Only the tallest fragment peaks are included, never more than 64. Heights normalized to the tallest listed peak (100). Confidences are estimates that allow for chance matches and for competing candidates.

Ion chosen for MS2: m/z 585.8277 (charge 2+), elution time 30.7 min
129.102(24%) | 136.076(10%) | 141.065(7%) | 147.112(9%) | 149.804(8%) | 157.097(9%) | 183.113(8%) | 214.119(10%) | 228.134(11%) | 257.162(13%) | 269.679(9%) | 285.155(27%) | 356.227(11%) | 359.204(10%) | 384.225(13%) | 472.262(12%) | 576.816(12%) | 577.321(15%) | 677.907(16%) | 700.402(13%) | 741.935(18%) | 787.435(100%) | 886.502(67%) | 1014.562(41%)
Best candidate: GVGAVSLDLSPR [0.99]
Mods: none
Molecular formula: C50H87N15O17
Calculated mass: 1169.6404 Da
Precursor error: +0.4 ppm
Explained intensity: 79%
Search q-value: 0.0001
Protein's organism: Ferrimicrobium acidiphilum
Specificity: one end was not made by the enzyme
Assigned peaks:
129.102(24%) "a2" | 136.076(10%) "?" | 141.065(7%) "?" | 147.112(9%) "?" | 149.804(8%) "?" | 157.097(9%) "b2" | 183.113(8%) "?" | 214.119(10%) "b3" | 228.134(11%) "int(VGA)" | 257.162(13%) "a4" | 269.679(9%) "?" | 285.155(27%) "b4" | 356.227(11%) "a5" | 359.204(10%) "y3" | 384.225(13%) "b5" | 472.262(12%) "?" | 576.816(12%) "p-H2O 2+" | 577.321(15%) "p-NH3 2+" | 677.907(16%) "?" | 700.402(13%) "y6" | 741.935(18%) "?" | 787.435(100%) "y7" | 886.502(67%) "y8" | 1014.562(41%) "y10"

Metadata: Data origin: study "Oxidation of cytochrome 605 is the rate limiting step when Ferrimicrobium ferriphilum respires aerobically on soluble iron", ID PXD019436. The origin of the sample is Ferrimicrobium acidiphilum DSM 19497. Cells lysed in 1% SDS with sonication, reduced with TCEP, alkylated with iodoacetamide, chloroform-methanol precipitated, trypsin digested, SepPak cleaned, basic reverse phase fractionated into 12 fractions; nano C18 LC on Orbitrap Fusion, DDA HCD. Sample conditions: strain: DSM 19497; material: cells. Enzyme used for proteolysis: trypsin. Precursors were fragmented using HCD; instrument: Orbitrap Fusion.